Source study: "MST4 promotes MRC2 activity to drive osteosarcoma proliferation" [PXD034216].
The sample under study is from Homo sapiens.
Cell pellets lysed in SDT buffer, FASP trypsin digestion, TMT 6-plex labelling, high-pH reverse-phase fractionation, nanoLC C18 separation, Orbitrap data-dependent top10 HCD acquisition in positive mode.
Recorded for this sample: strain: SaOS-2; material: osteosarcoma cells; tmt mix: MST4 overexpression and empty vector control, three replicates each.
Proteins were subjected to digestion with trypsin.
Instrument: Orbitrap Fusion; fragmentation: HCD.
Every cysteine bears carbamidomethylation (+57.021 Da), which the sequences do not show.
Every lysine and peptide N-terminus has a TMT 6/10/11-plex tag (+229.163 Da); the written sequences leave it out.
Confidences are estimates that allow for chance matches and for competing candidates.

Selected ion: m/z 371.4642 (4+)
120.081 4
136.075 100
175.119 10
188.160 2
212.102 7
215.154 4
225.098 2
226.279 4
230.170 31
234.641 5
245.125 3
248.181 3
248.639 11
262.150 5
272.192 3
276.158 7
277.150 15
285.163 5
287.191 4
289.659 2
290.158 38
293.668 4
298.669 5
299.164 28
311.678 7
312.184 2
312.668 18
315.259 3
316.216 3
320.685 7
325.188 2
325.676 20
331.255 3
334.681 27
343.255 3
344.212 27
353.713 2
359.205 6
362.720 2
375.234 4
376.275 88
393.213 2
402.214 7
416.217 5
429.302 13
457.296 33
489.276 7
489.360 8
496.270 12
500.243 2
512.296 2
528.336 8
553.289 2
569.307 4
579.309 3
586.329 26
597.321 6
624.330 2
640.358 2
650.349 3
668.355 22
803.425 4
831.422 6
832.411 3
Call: EHTAYYIK
Match confidence: 0.99
Could also be: -
PTMs: only the fixed ones | Theoretical neutral mass: 1481.8284 Da | Precursor error: -0.5 ppm | Bond coverage: 6 of 7 | Taxon: Homo sapiens | Order taken from the database: E1-H2
Assigned peaks:
136.08: imm Y
376.28: y1
290.16: b3-H2O++
230.17: tag ion
299.16: b3++
334.68: b4++
668.36: b4
325.68: b4-H2O++
496.27: b2
248.64: b2++
489.36: y2
597.32: b3
831.42: b5
416.22: b5++
803.43: a5
650.35: b4-H2O
579.31: b3-H2O
640.36: a4